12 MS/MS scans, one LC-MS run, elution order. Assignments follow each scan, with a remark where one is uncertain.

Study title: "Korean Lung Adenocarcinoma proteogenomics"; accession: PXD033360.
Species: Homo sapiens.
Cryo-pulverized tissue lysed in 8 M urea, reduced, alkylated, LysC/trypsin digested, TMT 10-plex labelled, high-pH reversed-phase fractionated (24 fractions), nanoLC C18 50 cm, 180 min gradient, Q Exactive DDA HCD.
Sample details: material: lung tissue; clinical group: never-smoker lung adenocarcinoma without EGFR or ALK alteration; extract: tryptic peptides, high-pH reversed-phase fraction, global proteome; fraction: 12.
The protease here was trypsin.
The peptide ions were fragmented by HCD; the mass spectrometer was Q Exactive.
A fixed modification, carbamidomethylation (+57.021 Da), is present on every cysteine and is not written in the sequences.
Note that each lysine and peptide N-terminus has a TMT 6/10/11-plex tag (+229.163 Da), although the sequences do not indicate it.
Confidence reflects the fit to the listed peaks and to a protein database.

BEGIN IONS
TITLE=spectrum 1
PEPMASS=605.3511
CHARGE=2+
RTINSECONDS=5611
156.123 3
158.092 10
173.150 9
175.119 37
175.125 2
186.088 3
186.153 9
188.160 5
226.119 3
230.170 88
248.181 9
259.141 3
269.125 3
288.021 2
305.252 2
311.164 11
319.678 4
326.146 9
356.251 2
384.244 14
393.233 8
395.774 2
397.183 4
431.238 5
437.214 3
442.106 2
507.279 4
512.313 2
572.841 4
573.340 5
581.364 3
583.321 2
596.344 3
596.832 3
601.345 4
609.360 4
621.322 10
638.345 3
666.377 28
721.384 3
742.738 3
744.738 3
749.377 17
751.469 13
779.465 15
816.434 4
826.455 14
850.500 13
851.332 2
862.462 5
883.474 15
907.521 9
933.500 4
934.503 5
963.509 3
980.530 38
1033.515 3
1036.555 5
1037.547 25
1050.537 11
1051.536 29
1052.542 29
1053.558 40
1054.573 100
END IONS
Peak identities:
* 158.092 = y(1)-NH3
* 175.119 = y(1)
* 230.170 = cleaved tag
* 356.251 = a(2)
* 384.244 = b(2)
* 431.238 = y(4)
* 581.364 = a(4)
* 596.344 = precursor-H2O^2
* 596.832 = precursor-NH3^2
* 601.345 = y(6)
* 609.360 = b(4)
* 666.377 = b(5)
* 751.469 = a(6)
* 779.465 = b(6)
* 826.455 = y(8)
* 850.500 = b(7)
* 883.474 = y(9)
* 907.521 = b(8)
Peptide: PGPQGIAGQR (prob. 0.98)
Formula: C49[13C]4H89N16[15N]O15 | Calculated monoisotopic mass: 1208.6829 Da | Observed mass: 1208.688 Da

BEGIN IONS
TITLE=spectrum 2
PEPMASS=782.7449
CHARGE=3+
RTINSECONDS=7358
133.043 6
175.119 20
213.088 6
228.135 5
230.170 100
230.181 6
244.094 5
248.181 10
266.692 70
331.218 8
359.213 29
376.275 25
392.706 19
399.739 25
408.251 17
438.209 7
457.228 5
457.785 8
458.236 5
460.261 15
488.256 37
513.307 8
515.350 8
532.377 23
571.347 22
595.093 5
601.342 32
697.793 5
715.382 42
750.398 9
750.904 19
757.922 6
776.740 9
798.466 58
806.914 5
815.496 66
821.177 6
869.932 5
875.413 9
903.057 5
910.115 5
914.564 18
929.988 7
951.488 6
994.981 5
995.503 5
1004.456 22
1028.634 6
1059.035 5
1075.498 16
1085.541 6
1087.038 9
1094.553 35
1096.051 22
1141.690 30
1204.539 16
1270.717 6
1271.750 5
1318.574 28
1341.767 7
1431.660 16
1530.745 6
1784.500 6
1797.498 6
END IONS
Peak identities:
* 133.043 = imm C(cam)
* 228.135 = internal LN
* 230.170 = cleaved tag
* 244.094 = internal EGG
* 266.692 = y(2)^2
* 331.218 = a(1)
* 359.213 = b(1)
* 376.275 = y(1)
* 399.739 = y(5)-NH3^2
* 408.251 = y(5)^2
* 457.785 = y(6)^2
* 460.261 = a(2)
* 488.256 = b(2)
* 515.350 = y(2)-NH3
* 532.377 = y(2)
* 571.347 = y(9)^2
* 601.342 = b(3)
* 715.382 = b(4)
* 776.740 = precursor-NH3^3
* 798.466 = y(5)-NH3
* 806.914 = y(13)-H2O^2
* 815.496 = y(5)
* 875.413 = b(5)
* 914.564 = y(6)
* 1004.456 = b(6)
* 1075.498 = b(7)
* 1141.690 = y(9)
* 1204.539 = b(8)
* 1318.574 = b(10)
* 1341.767 = y(11)
* 1431.660 = b(11)
* 1530.745 = b(12)
Peptide: EELNCEAEGGLVPADRK selected as M+1 (prob. 0.99)
Formula: C93[13C]8H167N25[15N]2O34S | Calculated monoisotopic mass: 2344.2099 Da | Taxon: Homo sapiens | Observed mass: 2345.213 Da (M+1 peak)

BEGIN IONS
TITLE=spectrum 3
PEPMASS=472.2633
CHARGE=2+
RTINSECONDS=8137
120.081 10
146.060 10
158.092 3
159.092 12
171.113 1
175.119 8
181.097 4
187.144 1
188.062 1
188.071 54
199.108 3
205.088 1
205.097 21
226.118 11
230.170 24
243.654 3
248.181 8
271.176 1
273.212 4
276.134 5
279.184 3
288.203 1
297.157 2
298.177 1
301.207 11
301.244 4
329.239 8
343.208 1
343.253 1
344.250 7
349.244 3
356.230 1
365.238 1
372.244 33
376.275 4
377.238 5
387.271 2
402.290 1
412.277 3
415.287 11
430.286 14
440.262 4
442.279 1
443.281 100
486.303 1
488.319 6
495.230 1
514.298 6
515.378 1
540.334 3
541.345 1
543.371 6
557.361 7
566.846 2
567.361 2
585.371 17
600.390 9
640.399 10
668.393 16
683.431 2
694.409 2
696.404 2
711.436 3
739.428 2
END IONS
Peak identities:
* 159.092 = imm W
* 205.097 = y(1)
* 226.118 = internal PQ
* 230.170 = cleaved tag
* 273.212 = a(1)
* 276.134 = y(2)
* 297.157 = internal APQ
* 301.207 = b(1)
* 344.250 = a(2)
* 372.244 = b(2)
* 415.287 = a(3)
* 443.281 = b(3)
* 540.334 = b(4)
* 640.399 = a(5)
* 668.393 = b(5)
* 711.436 = a(6)
* 739.428 = b(6)
Peptide: AAAPQAW (prob. 0.98)
Formula: C41[13C]4H67N10[15N]O11 | Calculated monoisotopic mass: 942.5126 Da | Taxon: Homo sapiens | Observed mass: 942.512 Da

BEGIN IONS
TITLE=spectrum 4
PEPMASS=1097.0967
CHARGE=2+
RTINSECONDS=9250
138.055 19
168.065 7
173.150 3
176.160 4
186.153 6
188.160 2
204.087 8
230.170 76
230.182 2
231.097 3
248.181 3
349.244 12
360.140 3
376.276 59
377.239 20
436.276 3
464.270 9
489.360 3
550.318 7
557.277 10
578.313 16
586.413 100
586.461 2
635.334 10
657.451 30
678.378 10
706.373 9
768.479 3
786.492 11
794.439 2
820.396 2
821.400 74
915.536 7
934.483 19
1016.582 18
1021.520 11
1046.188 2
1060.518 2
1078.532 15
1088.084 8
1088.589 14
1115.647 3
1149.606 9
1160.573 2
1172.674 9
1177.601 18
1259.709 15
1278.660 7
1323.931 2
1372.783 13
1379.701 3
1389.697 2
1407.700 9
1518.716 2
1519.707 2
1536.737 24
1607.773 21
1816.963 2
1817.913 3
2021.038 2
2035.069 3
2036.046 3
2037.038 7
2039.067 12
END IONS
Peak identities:
* 230.170 = cleaved tag
* 231.097 = internal TE
* 349.244 = a(1)
* 360.140 = internal TEE
* 376.276 = y(1)
* 377.239 = b(1)
* 436.276 = a(2)
* 464.270 = b(2)
* 489.360 = y(2)
* 550.318 = a(3)
* 578.313 = b(3)
* 586.413 = y(3)
* 635.334 = b(4)
* 657.451 = y(4)
* 678.378 = a(5)
* 706.373 = b(5)
* 768.479 = y(5)-H2O
* 786.492 = y(5)
* 821.400 = b(6)
* 915.536 = y(6)
* 934.483 = b(7)
* 1016.582 = y(7)
* 1021.520 = b(8)
* 1060.518 = b(9)-H2O
* 1078.532 = b(9)
* 1088.084 = precursor-H2O^2
* 1088.589 = precursor-NH3^2
* 1115.647 = y(8)
* 1149.606 = a(10)
* 1160.573 = b(10)-NH3
* 1172.674 = y(9)
* 1177.601 = b(10)
* 1259.709 = y(10)
* 1278.660 = b(11)
* 1372.783 = y(11)
* 1379.701 = a(12)
* 1389.697 = b(12)-H2O
* 1407.700 = b(12)
* 1518.716 = b(13)-H2O
* 1519.707 = b(13)-NH3
* 1536.737 = b(13)
* 1607.773 = b(14)
* 1816.963 = y(16)
* 1817.913 = b(16)
Peptide: FSNGADLSGVTEEAPLK (prob. 0.99)
Formula: C91[13C]8H159N21[15N]2O32 | Calculated monoisotopic mass: 2192.1731 Da | Taxon: Homo sapiens | Observed mass: 2192.179 Da

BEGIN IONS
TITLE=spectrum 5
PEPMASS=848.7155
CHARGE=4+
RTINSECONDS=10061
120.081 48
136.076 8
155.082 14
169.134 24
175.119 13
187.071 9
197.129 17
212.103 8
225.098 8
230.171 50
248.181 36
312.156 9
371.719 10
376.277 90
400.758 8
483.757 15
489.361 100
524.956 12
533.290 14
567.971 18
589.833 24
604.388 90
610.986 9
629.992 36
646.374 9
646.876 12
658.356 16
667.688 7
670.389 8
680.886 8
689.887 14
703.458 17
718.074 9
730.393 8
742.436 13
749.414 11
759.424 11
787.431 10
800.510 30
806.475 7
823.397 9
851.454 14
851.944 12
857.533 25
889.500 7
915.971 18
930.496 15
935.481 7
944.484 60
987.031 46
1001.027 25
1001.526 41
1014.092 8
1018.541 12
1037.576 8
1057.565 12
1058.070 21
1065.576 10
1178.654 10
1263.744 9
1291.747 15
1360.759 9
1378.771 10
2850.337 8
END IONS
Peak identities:
* 120.081 = imm F
* 155.082 = internal GP
* 169.134 = internal PV-CO
* 187.071 = internal GE
* 197.129 = internal PV
* 225.098 = internal SH
* 230.171 = cleaved tag
* 312.156 = internal PVD
* 376.277 = y(1)
* 400.758 = y(5)^2
* 483.757 = b(6)^2
* 489.361 = y(2)
* 524.956 = b(12)^3
* 533.290 = b(7)^2
* 567.971 = b(13)^3
* 589.833 = b(8)^2
* 604.388 = y(3)
* 610.986 = b(14)^3
* 629.992 = b(15)^3
* 646.374 = b(9)^2
* 646.876 = b(9)^2 isotope
* 667.688 = b(16)^3
* 680.886 = b(10)-H2O^2
* 689.887 = b(10)^2
* 703.458 = y(4)
* 749.414 = b(11)-H2O^2
* 800.510 = y(5)
* 806.475 = b(5)
* 851.454 = b(13)^2
* 857.533 = y(6)
* 915.971 = b(14)^2
* 935.481 = b(15)-H2O^2
* 944.484 = b(15)^2
* 1001.027 = b(16)^2
* 1001.526 = b(16)^2 isotope
* 1037.576 = a(7)
* 1057.565 = b(17)^2
* 1058.070 = b(17)^2 isotope
* 1065.576 = b(7)
* 1178.654 = b(8)
* 1263.744 = a(9)
* 1291.747 = b(9)
* 1360.759 = b(10)-H2O
* 1378.771 = b(10)
Peptide: RSSFVCVLLSHGEEGIIFGTNGPVDLK selected as M+2 (prob. 0.95) or RSSFVCVLLSHGEEGIIFGTN(deam)GPVDLK selected as M+1 (prob. 0.05)
The extra dalton could be deamidation or an isotope peak.
Formula: C146[13C]8H247N37[15N]2O44S | Calculated monoisotopic mass: 3388.8219 Da | Taxon: Homo sapiens | Observed mass: 3390.833 Da (M+2 peak)

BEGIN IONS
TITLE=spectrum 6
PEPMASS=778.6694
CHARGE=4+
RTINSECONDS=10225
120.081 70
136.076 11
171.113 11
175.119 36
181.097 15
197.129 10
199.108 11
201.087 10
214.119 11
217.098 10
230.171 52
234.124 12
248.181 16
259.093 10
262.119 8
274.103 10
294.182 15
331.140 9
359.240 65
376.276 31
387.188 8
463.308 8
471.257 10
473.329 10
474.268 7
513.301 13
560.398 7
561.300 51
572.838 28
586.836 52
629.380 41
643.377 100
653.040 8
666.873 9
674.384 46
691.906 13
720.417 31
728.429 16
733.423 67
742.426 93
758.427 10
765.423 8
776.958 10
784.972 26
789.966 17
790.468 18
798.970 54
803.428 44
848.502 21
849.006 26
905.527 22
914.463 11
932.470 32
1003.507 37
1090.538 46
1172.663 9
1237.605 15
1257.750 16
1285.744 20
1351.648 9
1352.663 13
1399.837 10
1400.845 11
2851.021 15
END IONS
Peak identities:
* 120.081 = imm F
* 175.119 = y(1)
* 230.171 = cleaved tag
* 274.103 = internal SDA
* 359.240 = y(3)
* 387.188 = internal ISDA
* 474.268 = y(4)
* 561.300 = y(5)
* 674.384 = y(6)
* 765.423 = b(11)-H2O^2
* 803.428 = y(7)
* 914.463 = y(8)-H2O
* 932.470 = y(8)
* 1003.507 = y(9)
* 1090.538 = y(10)
* 1172.663 = b(8)-CH4SO
* 1237.605 = y(11)
* 1285.744 = b(9)-CH4SO
* 1351.648 = y(12)
* 1352.663 = y(12) isotope
Peptide: SIIM(ox)RENFIPTIVNFSAEEISDAIR selected as M+1 (prob. 0.80) or SIIMRENFIP(ox)TIVNFSAEEISDAIR selected as M+1 (prob. 0.05)
The site of the modification is ambiguous.
Taxon: Homo sapiens | Observed mass: 3110.648 Da (M+1 peak)

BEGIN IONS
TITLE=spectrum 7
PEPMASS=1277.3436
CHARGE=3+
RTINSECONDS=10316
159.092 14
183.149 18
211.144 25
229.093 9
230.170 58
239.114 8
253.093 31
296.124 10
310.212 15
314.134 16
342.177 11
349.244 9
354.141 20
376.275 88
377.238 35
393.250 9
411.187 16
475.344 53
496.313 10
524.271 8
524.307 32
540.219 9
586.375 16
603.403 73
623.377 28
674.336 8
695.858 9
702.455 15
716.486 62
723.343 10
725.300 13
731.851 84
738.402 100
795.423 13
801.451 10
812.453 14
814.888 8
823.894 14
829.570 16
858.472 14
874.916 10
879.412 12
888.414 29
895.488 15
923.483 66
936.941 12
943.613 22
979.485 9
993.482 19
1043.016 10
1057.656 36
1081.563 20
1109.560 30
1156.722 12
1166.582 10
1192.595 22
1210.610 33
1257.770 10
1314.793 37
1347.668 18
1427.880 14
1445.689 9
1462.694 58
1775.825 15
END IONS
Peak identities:
* 159.092 = imm W
* 183.149 = internal PI-CO
* 211.144 = internal PI
* 229.093 = internal NN
* 230.170 = cleaved tag
* 239.114 = internal TH
* 253.093 = internal HD
* 296.124 = internal PSE-H2O
* 310.212 = internal PIV
* 314.134 = internal PSE
* 342.177 = internal NNI
* 349.244 = a(1)
* 354.141 = internal THD
* 376.275 = y(1)
* 377.238 = b(1)
* 411.187 = internal PSEP
* 475.344 = y(2)
* 496.313 = a(2)
* 524.271 = internal PSEPI
* 524.307 = b(2)
* 540.219 = internal WTHD
* 586.375 = y(3)-NH3
* 603.403 = y(3)
* 623.377 = b(3)
* 674.336 = b(9)^2
* 716.486 = y(4)
* 723.343 = b(10)-NH3^2
* 731.851 = b(10)^2
* 738.402 = b(4)
* 795.423 = b(5)
* 814.888 = b(12)-H2O^2
* 823.894 = b(12)^2
* 829.570 = y(5)
* 879.412 = b(13)-H2O^2
* 888.414 = b(13)^2
* 895.488 = a(6)
* 923.483 = b(6)
* 936.941 = b(14)^2
* 943.613 = y(6)
* 993.482 = b(15)^2
* 1043.016 = b(16)^2
* 1057.656 = y(7)
* 1081.563 = a(7)
* 1109.560 = b(7)
* 1156.722 = y(8)
* 1192.595 = b(8)-H2O
* 1210.610 = b(8)
* 1257.770 = y(9)
* 1314.793 = y(10)
* 1347.668 = b(9)
* 1427.880 = y(11)
* 1462.694 = b(10)
* 1775.825 = b(13)
Peptide: FFVDGQWTHDPSEPIVTSQ(deam)LGTVNNIIQVK selected as M+1 (prob. 0.60) or FFVDGQWTHDPSEPIVTSQLGTVNNIIQVK selected as M+2 (prob. 0.30)
The extra dalton could be deamidation or an isotope peak.
Taxon: Homo sapiens | Observed mass: 3829.009 Da (M+1 peak)

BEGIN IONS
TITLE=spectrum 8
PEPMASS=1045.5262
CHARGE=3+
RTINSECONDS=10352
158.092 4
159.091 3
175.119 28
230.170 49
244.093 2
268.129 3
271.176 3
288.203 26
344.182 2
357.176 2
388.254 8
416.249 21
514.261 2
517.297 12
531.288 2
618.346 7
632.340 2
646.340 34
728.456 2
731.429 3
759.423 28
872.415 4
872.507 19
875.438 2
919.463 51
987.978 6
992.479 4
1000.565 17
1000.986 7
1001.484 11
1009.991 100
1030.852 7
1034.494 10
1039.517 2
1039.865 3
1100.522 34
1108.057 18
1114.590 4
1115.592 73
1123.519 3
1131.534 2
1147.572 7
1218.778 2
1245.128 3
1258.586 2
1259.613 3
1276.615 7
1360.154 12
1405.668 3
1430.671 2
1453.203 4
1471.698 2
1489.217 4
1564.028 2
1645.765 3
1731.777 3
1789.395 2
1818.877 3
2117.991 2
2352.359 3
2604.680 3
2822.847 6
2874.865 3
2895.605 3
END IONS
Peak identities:
* 158.092 = y(1)-NH3
* 159.091 = imm W
* 175.119 = y(1)
* 230.170 = cleaved tag
* 244.093 = internal QD
* 271.176 = y(2)-NH3
* 288.203 = y(2)
* 344.182 = internal TEL
* 357.176 = internal LQD
* 388.254 = a(1)
* 416.249 = b(1)
* 514.261 = y(4)-NH3
* 517.297 = b(2)
* 531.288 = y(4)
* 618.346 = a(3)
* 632.340 = y(5)
* 646.340 = b(3)
* 731.429 = a(4)
* 759.423 = b(4)
* 872.507 = b(5)
* 919.463 = y(7)
* 1000.565 = b(6)
* 1000.986 = y(17)-H2O^2
* 1001.484 = y(17)-NH3^2
* 1009.991 = y(17)^2
* 1034.494 = y(8)
* 1039.517 = precursor-NH3^3
* 1108.057 = b(17)^2
* 1115.592 = b(7)
* 1131.534 = y(19)^2
* 1147.572 = y(9)
* 1276.615 = y(10)
* 1405.668 = y(11)
Peptide: WTELLQDPSTATREEIDWTTNELR selected as M+1 (prob. 0.99)
Formula: C134[13C]4H214N35[15N]O47 | Calculated monoisotopic mass: 3132.5567 Da | Taxon: Homo sapiens | Observed mass: 3133.557 Da (M+1 peak)

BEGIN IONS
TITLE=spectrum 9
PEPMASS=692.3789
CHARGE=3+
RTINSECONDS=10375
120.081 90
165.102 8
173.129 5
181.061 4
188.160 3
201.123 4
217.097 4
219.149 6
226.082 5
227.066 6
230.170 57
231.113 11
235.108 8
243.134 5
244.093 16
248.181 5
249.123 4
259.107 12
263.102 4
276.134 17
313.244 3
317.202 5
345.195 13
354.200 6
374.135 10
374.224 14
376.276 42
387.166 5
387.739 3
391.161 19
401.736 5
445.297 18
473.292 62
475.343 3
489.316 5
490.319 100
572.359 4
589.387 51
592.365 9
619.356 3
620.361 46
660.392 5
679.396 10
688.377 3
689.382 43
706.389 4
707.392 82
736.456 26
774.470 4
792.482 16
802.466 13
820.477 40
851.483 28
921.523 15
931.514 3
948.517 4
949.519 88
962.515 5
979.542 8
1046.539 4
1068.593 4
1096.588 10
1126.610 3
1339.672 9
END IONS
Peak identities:
* 120.081 = imm F
* 173.129 = internal SL-CO
* 201.123 = internal SL
* 217.097 = internal FS-H2O
* 230.170 = cleaved tag
* 235.108 = internal FS
* 243.134 = internal LE
* 244.093 = internal QD
* 263.102 = internal DF
* 276.134 = internal FQ
* 317.202 = b(1)
* 374.224 = b(2)
* 376.276 = y(1)
* 391.161 = internal FQD
* 445.297 = a(3)
* 473.292 = b(3)
* 490.319 = y(2)
* 572.359 = y(3)-NH3
* 589.387 = y(3)
* 592.365 = a(4)
* 620.361 = b(4)
* 679.396 = a(5)
* 689.382 = b(5)-H2O
* 707.392 = b(5)
* 736.456 = y(4)
* 792.482 = a(6)
* 802.466 = b(6)-H2O
* 820.477 = b(6)
* 851.483 = y(5)
* 921.523 = a(7)
* 931.514 = b(7)-H2O
* 949.519 = b(7)
* 962.515 = y(6)-NH3
* 979.542 = y(6)
* 1068.593 = a(8)
* 1096.588 = b(8)
* 1126.610 = y(7)
* 1339.672 = b(10)
Peptide: SGVFSLEFQDFVNK (prob. 0.99)
Formula: C91[13C]8H149N19[15N]2O27 | Calculated monoisotopic mass: 2074.1141 Da | Taxon: Homo sapiens | Observed mass: 2074.115 Da

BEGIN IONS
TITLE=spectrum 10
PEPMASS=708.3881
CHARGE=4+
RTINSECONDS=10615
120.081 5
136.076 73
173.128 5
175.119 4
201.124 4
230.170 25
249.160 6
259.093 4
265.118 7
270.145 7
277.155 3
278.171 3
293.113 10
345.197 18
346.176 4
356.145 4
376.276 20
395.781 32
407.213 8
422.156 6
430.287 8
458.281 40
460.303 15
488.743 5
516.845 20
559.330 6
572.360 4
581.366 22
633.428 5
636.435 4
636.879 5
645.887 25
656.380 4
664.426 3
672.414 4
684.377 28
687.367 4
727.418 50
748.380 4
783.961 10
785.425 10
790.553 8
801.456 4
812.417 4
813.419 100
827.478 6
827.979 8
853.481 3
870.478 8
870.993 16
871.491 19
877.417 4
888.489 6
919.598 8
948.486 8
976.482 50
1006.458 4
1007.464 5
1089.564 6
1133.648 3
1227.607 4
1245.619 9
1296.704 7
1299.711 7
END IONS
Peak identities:
* 136.076 = imm Y
* 173.128 = internal LS-CO
* 201.124 = internal LS
* 230.170 = cleaved tag
* 249.160 = internal YL-CO
* 259.093 = internal EE
* 265.118 = internal EY-CO
* 277.155 = internal YL
* 293.113 = internal EY
* 345.197 = b(1)
* 356.145 = internal PEE
* 376.276 = y(1)
* 395.781 = y(3)^2
* 422.156 = internal EEY
* 430.287 = a(2)
* 458.281 = b(2)
* 460.303 = y(4)^2
* 516.845 = y(5)^2
* 572.360 = y(6)-H2O^2
* 581.366 = y(6)^2
* 636.879 = y(7)-H2O^2
* 645.887 = y(7)^2
* 656.380 = a(4)
* 684.377 = b(4)
* 727.418 = y(8)^2
* 783.961 = y(9)^2
* 785.425 = a(5)
* 790.553 = y(3)
* 813.419 = b(5)
* 827.478 = y(10)^2
* 827.979 = y(10)^2 isotope
* 870.993 = y(11)^2
* 871.491 = y(11)^2 isotope
* 919.598 = y(4)
* 948.486 = a(6)
* 976.482 = b(6)
* 1089.564 = b(7)
* 1245.619 = b(9)-H2O
Peptide: DLPEEYLSSIYEEIEGKK selected as M+1 (prob. 0.99)
Formula: C120[13C]12H208N23[15N]3O41 | Calculated monoisotopic mass: 2828.5304 Da | Taxon: Homo sapiens | Observed mass: 2829.523 Da (M+1 peak)

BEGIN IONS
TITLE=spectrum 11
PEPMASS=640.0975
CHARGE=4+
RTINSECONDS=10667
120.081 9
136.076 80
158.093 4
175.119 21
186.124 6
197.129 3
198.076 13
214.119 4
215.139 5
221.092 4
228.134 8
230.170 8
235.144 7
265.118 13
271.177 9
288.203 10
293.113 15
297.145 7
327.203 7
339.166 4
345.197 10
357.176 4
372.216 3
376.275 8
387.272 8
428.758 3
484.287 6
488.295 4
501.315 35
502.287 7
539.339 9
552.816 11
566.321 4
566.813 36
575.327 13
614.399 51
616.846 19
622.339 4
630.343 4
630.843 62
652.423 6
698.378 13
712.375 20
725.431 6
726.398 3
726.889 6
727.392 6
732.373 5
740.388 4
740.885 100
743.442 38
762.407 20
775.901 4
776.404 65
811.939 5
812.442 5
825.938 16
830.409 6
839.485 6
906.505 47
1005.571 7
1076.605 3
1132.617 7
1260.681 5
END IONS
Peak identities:
* 120.081 = imm F
* 136.076 = imm Y
* 158.093 = y(1)-NH3
* 175.119 = y(1)
* 186.124 = internal NV-CO
* 214.119 = internal NV
* 221.092 = internal YG
* 228.134 = internal IN
* 230.170 = cleaved tag
* 265.118 = internal YE-CO
* 271.177 = y(2)-NH3
* 288.203 = y(2)
* 293.113 = internal YE
* 327.203 = internal INV
* 339.166 = internal EIN-H2O
* 345.197 = b(1)
* 357.176 = internal EIN
* 372.216 = b(4)^2
* 387.272 = y(3)
* 428.758 = b(5)^2
* 484.287 = y(4)-NH3
* 501.315 = y(4)
* 502.287 = b(6)^2
* 566.813 = b(7)^2
* 614.399 = y(5)
* 630.843 = b(8)^2
* 712.375 = b(9)^2
* 725.431 = y(6)-H2O
* 726.398 = b(4)-NH3
* 732.373 = b(10)-NH3^2
* 740.885 = b(10)^2
* 743.442 = y(6)
* 776.404 = b(11)^2
* 825.938 = b(12)^2
* 839.485 = b(5)-NH3
* 906.505 = y(7)
* 1005.571 = y(8)
* 1076.605 = y(9)
* 1132.617 = b(7)
* 1260.681 = b(8)
Peptide: DLRELFEQYGAVYEINVLR selected as M+1 (prob. 0.99)
Formula: C114[13C]4H183N28[15N]O34 | Calculated monoisotopic mass: 2555.3587 Da | Taxon: Homo sapiens | Observed mass: 2556.361 Da (M+1 peak)

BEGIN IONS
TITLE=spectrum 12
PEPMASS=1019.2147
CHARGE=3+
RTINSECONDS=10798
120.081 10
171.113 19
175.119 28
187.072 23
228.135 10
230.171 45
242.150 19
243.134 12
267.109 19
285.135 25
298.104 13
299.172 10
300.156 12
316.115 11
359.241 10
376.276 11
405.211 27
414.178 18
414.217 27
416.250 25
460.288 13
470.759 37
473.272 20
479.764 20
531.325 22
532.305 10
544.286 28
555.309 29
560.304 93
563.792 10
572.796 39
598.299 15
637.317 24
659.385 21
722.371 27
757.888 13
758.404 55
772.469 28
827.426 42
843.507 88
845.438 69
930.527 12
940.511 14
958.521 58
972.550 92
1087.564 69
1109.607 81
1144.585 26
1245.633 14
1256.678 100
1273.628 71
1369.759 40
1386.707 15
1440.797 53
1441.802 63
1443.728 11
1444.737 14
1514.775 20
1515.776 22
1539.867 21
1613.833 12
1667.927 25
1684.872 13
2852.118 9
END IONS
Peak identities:
* 120.081 = imm F
* 171.113 = internal LG
* 175.119 = y(1)
* 187.072 = internal EG
* 228.135 = internal GAV
* 230.171 = cleaved tag
* 242.150 = internal LQ
* 243.134 = internal LE
* 267.109 = internal HE
* 285.135 = internal FH
* 298.104 = internal EGE-H2O
* 299.172 = internal GAVA
* 300.156 = internal LEG
* 316.115 = internal EGE
* 359.241 = y(3)
* 414.178 = internal FHE
* 416.250 = b(1)
* 460.288 = y(4)
* 473.272 = b(2)
* 531.325 = y(5)
* 532.305 = a(3)
* 555.309 = y(10)^2
* 560.304 = b(3)
* 659.385 = y(6)
* 758.404 = b(5)
* 772.469 = y(7)
* 827.426 = b(6)-H2O
* 843.507 = y(8)
* 845.438 = b(6)
* 930.527 = a(7)
* 940.511 = b(7)-H2O
* 958.521 = b(7)
* 972.550 = y(9)
* 1087.564 = b(8)
* 1109.607 = y(10)
* 1144.585 = b(9)
* 1245.633 = a(10)
* 1256.678 = y(11)
* 1273.628 = b(10)
* 1369.759 = y(12)
* 1386.707 = b(11)
* 1440.797 = y(13)
* 1441.802 = y(13) isotope
* 1443.728 = b(12)
* 1444.737 = b(12) isotope
* 1514.775 = b(13)
* 1515.776 = b(13) isotope
* 1539.867 = y(14)
* 1613.833 = b(14)
* 1667.927 = y(16)
* 1684.872 = b(15)
Peptide: WGSPTSLEGELGAVAIFHEALQATALR selected as M+2 (prob. 0.99)
Formula: C135[13C]4H218N35[15N]O41 | Calculated monoisotopic mass: 3052.6185 Da | Taxon: Homo sapiens | Observed mass: 3054.622 Da (M+2 peak)